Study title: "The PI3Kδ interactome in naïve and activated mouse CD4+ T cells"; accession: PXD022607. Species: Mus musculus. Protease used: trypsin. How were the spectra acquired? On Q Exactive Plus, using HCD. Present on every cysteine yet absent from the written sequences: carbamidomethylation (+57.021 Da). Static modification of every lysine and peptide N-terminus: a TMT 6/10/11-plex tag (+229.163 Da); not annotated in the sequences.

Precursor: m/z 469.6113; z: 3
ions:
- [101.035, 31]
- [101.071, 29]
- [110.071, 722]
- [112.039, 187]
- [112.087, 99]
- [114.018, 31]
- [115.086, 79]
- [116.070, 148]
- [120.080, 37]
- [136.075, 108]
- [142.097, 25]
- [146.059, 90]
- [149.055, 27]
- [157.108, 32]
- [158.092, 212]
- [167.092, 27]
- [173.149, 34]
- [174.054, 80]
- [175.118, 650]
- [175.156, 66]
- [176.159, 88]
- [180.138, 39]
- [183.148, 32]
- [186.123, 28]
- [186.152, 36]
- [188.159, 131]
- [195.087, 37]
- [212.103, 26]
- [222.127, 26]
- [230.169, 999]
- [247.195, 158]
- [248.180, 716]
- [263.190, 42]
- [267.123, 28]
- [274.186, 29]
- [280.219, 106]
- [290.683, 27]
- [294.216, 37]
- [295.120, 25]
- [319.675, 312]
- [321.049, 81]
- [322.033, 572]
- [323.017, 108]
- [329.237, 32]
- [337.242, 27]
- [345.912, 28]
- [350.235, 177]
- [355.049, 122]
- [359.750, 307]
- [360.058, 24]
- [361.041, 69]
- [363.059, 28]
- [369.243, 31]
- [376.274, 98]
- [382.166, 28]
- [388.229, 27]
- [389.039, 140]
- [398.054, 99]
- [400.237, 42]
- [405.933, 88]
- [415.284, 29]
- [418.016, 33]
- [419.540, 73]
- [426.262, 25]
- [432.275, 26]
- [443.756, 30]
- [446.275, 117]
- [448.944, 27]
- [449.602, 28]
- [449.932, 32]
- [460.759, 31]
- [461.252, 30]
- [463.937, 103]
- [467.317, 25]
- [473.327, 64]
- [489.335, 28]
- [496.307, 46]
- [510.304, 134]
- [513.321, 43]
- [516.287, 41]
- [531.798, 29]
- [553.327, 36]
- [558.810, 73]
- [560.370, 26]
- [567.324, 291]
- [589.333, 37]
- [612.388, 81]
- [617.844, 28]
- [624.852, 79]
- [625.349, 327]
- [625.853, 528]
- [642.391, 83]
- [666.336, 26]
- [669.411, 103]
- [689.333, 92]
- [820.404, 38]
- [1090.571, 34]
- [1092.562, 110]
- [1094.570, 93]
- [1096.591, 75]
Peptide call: KNW(+3.99)QNVR
How sure: 90%
Mods: oxidation to kynurenine on W3
Elemental formula: C56[13C]8H105N17[15N]2O16
Calculated mass: 1405.8196 Da
Precursor mass error: -5.3 ppm
Share of listed intensity explained: 28%
Bond coverage: 5 of 6
Source protein: Large ribosomal subunit protein uL1 (Rpl10a, P53026)
Protein positions: 196-202
Organism: Mus musculus
Observed mass: 1405.812 Da
Fragment matches: [(101.071, "imm. Q"), (112.087, "imm. R-NH3"), (157.108, "y1-H2O"), (158.092, "y1-NH3"), (175.118, "y1"), (230.169, "whole tag"), (274.186, "y2"), (294.216, "b1++"), (388.229, "y3"), (446.275, "b3++"), (463.937, "prec-NH3+++"), (510.304, "b4++"), (516.287, "y4"), (558.810, "b5-NH3++"), (567.324, "b5++"), (689.333, "y5-NH3"), (820.404, "y6")]